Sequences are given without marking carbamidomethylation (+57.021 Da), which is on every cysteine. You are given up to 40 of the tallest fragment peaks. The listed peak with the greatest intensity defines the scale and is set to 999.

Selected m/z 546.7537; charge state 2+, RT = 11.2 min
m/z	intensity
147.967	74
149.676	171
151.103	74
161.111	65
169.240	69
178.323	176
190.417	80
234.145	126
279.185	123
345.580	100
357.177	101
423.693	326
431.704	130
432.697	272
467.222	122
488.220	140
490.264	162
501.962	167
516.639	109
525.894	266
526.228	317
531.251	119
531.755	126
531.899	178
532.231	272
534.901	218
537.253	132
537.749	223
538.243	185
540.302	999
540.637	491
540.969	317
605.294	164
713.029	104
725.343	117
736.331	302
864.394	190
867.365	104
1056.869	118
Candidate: LDQMDQQSK [99%]
Mods: none; Calculated monoisotopic mass: 1091.4917 Da; Matched intensity: 29%; Bond coverage: 5 of 8; Source protein: Protein-arginine kinase (mcsB, P65205); Measured neutral mass: 1091.493 Da; Order not fixed by the main ion series: L1-D2, S8-K9
Peak identities:
mz,ion
234.15,y2
357.18,b3
423.69,y7-H2O²⁺
432.70,y7²⁺
488.22,b4
490.26,y4
537.75,precursor-H2O²⁺
538.24,precursor-NH3²⁺
605.29,y5
736.33,y6
864.39,y7

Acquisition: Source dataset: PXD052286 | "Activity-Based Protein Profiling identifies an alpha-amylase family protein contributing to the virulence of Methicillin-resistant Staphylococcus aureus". Taxon: Staphylococcus aureus. The peptides result from digestion with trypsin. The fragmentation method was CID, and the measurements were made on LTQ Orbitrap.